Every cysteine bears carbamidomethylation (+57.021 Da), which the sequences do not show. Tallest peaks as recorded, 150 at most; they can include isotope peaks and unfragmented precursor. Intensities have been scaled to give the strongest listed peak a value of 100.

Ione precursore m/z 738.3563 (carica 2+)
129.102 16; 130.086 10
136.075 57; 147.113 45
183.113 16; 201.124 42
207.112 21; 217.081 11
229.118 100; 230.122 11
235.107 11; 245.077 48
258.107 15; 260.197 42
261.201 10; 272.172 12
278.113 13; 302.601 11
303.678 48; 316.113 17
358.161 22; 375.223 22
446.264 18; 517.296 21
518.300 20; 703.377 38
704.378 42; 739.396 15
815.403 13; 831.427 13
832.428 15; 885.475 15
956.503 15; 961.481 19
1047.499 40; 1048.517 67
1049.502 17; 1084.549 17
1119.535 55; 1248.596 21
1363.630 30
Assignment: IDEASEQWAADLK
Confidence: almost certain
PTMs: none
Calculated mass: 1474.6940 Da
Precursor error: +2.7 ppm
Share of listed intensity explained: 50%
Residues the ladder does not order: I1-D2, S5-E6
Interpreted peaks:
ion	m/z
y1-H2O	129.102
y1-NH3	130.086
y1	147.113
a2	201.124
internal SE	217.081
b2	229.118
b2 M+1	230.122
internal DE	245.077
internal EQ	258.107
y2	260.197
y2 M+1	261.201
internal DEA	316.113
b3	358.161
y3	375.223
y4	446.264
y5	517.296
y6	703.377
y7	831.427
y9	1047.499

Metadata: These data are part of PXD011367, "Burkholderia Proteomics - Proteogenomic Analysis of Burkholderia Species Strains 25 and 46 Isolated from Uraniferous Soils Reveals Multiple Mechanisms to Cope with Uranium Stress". Sample from Burkholderia sp. H5.7(2011). Conditions of this sample: strain: SRS-46; genome: SAMN08567954; material: cells; treatment: untreated (no uranium); dose: 0 µM uranium; time: 1 day; medium: 4 M medium with 0.04% yeast extract. The sample was digested using trypsin. Note that the instrument was Q Exactive.